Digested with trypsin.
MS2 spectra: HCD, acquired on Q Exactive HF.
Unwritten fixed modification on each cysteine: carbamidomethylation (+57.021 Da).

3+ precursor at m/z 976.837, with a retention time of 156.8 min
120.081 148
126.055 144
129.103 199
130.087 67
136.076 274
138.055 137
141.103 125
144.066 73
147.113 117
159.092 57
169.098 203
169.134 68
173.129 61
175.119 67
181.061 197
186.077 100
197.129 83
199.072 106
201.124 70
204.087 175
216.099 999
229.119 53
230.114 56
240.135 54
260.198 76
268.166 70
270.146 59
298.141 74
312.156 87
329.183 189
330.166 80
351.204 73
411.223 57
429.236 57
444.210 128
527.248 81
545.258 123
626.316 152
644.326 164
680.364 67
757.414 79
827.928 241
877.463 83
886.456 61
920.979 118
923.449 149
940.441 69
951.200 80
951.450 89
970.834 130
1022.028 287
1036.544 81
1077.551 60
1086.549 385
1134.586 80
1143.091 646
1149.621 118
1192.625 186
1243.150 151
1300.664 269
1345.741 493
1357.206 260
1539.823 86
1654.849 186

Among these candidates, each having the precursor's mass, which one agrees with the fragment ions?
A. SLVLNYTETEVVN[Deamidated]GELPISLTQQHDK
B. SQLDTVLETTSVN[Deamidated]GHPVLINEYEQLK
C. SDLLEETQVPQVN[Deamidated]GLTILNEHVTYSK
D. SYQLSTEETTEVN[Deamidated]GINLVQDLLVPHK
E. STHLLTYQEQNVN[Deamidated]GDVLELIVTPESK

Pick B, SQLDTVLETTSVN[Deamidated]GHPVLINEYEQLK. How many b and y ions match? 3 for A, 26 for B, 2 for C, 1 for D and 1 for E.

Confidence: 99%
Assigned peaks: 147.11 y1+ +K, 260.20 y2+ +L, 680.36 y5+ +YEQ, 923.45 y7+ +NE, 1036.54 y8+ +I, 1149.62 y9+ +L, 1345.74 y11+ +PV, 1539.82 y13+ +GH, 1654.85 y14+ +N[Deamidated], 827.93 y14++, 877.46 y15++ +V, 920.98 y16++ +S, 1022.03 y18++ +TT, 1086.55 y19++ +E, 1143.09 y20++ +L, 1192.63 y21++ +V, 1243.15 y22++ +T, 1300.66 y23++ +D, 1357.21 y24++ +L, 216.10 b2+ +SQ, 329.18 b3+ +L, 444.21 b4+ +D, 545.26 b5+ +T, 644.33 b6+ +V, 757.41 b7+ +L, 886.46 b8+ +E, 129.10 y1-H2O+, 130.09 y1-NH3+, 1077.55 y19-H2O++, 1134.59 y20-NH3++, 199.07 b2-NH3+, 312.16 b3-NH3+, 527.25 b5-H2O+, 626.32 b6-H2O+, 970.83 parent-H2O+++, 169.13 PV-CO internal, 173.13 TV-CO internal, 197.13 PV internal, 201.12 TV internal, 229.12 LD internal, 330.17 LDT internal, 429.24 LDTV internal, 136.08 imm. Y